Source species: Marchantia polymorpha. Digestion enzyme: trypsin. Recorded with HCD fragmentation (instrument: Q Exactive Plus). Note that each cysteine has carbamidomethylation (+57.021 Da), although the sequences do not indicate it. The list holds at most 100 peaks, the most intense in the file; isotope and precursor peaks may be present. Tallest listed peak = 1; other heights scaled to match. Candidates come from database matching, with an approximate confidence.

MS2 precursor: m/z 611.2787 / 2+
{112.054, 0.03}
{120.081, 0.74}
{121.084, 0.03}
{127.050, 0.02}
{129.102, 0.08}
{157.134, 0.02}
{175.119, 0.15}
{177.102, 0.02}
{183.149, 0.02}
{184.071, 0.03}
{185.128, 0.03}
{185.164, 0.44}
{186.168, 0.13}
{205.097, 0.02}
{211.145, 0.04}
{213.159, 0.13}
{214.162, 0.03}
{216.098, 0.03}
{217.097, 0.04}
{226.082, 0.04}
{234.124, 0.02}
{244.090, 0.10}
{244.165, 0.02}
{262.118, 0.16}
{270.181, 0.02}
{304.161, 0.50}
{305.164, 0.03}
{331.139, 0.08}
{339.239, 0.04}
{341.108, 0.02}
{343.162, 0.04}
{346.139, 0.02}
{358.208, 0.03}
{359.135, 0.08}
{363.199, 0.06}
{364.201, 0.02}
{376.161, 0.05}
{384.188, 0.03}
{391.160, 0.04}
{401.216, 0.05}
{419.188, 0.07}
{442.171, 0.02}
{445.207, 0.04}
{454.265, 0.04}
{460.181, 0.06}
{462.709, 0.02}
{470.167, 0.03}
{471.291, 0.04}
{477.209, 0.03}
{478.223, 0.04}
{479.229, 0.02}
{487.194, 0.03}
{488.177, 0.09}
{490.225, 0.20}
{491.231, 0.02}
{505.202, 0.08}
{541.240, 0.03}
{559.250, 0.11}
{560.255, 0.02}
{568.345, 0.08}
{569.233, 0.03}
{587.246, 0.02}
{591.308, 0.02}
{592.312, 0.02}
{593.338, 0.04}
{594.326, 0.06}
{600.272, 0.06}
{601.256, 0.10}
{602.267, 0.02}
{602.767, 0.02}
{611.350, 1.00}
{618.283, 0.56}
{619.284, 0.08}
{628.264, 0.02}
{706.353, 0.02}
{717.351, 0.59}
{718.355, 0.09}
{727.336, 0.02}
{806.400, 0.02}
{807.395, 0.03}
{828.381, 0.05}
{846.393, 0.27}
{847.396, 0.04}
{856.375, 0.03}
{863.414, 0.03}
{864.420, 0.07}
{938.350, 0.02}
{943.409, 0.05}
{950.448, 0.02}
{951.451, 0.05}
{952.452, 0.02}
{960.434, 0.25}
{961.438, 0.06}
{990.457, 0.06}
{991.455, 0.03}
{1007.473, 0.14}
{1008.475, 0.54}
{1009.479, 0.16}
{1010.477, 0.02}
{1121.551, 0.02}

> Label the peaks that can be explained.
120.08 (imm(F)), 121.08 (imm(F) iso1), 175.12 (y1), 177.10 (internal-GF-28), 205.10 (internal-GF), 216.10 (internal-NE-28), 226.08 (internal-NE-18), 234.12 (a3), 244.09 (internal-NE), 262.12 (b3), 304.16 (y2), 305.16 (y2 iso1), 343.16 (internal-NEV), 359.14 (b4-17), 376.16 (b4), 391.16 (internal-FNE), 419.19 (y3), 477.21 (a5), 487.19 (b5-18), 488.18 (b5-17), 490.23 (y4), 491.23 (y4 iso1), 505.20 (b5), 587.25 (b6-17), 600.27 (y5-18), 601.26 (y5-17), 618.28 (y5), 619.28 (y5 iso1), 717.35 (y6), 718.36 (y6 iso1), 828.38 (y7-18), 846.39 (y7), 847.40 (y7 iso1), 943.41 (y8-17), 960.43 (y8), 961.44 (y8 iso1)

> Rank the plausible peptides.
1) GGFNEVQADER - 99%